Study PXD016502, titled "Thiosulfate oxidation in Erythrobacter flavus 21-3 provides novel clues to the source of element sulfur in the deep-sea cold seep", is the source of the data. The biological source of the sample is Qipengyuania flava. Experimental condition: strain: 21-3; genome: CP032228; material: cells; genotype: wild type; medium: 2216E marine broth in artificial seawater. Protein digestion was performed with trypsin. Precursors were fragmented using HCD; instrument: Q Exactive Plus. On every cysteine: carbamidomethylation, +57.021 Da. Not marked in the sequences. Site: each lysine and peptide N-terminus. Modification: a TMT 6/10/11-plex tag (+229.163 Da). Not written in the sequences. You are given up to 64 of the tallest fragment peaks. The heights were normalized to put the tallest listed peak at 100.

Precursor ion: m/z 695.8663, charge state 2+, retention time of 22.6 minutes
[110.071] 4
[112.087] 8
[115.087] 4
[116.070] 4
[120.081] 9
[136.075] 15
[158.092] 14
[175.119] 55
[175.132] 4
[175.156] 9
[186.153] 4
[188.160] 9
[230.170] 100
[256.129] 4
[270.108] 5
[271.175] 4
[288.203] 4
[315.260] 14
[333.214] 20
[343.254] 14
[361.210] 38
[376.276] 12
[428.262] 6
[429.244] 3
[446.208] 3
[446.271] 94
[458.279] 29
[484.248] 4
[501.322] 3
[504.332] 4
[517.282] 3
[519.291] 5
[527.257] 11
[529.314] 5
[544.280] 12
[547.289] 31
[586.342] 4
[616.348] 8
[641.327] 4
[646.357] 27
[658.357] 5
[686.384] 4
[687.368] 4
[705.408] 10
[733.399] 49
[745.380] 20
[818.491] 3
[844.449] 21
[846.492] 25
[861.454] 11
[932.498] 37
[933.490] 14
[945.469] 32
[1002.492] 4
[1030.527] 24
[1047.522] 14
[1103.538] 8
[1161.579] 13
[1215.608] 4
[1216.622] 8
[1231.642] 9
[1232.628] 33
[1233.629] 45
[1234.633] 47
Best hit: MWVSPN[Deamidated]GTIR
Confidence: 0.90
Modified residues: deamidation on N6
Calculated mass: 1389.7278 Da
Mass error: -7.0 ppm
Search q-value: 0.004
Fragment assignments: 230.170 (whole tag), 446.271 (y4+), 175.119 (y1+), 361.210 (b1+), 945.469 (b6+), 547.289 (b2+), 646.357 (b3+), 1030.527 (y9+), 844.449 (y8+), 745.380 (y7+), 333.214 (a1+), 158.092 (y1-NH3+), 112.087 (imm R-NH3), 1103.538 (b8+), 1216.622 (b9+), 428.262 (y4-H2O+), 519.291 (a2+), 658.357 (y6+), 270.108 (internal-PN[Deamidated]G), 271.175 (y2-NH3+), 288.203 (y2+), 641.327 (y6-NH3+), 1002.492 (b7+), 429.244 (y4-NH3+)